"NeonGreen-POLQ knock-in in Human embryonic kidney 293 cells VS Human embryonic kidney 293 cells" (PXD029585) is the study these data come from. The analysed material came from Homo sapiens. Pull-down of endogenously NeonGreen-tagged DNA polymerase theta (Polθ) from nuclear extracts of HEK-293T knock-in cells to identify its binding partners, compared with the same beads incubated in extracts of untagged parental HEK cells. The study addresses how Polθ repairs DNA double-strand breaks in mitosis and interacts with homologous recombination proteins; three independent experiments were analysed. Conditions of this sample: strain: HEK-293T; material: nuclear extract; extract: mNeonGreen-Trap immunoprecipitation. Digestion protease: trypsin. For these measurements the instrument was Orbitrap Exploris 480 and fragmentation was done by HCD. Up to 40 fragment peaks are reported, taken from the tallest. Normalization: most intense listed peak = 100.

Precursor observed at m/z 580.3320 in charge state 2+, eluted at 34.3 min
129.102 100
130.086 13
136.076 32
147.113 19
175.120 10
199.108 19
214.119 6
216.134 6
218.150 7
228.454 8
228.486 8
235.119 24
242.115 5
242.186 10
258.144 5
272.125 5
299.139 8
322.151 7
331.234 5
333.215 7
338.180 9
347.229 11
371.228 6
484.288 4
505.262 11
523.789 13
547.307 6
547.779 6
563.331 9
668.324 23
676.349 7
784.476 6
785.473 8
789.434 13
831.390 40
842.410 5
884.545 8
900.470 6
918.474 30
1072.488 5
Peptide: LKELETDIAK [confident]
Mods: none | Chemical formula: C51H90N12O18 | Precursor mass error: -0.1 ppm | Cleavages seen: 8 of 9 | From protein: Centrosomal protein of 290 kDa (CEP290, O15078) | Protein's organism: Homo sapiens | Order not shown by the fragments: T6-D7
Fragment annotation: 147.113 y1 +K; 218.150 y2 +A; 331.234 y3 +I; 547.307 y5 +TD; 676.349 y6 +E; 789.434 y7 +L; 918.474 y8 +E; 523.789 y9^2 +K; 242.186 b2 +LK; 371.228 b3 +E; 129.102 y1-H2O; 130.086 y1-NH3; 900.470 y8-H2O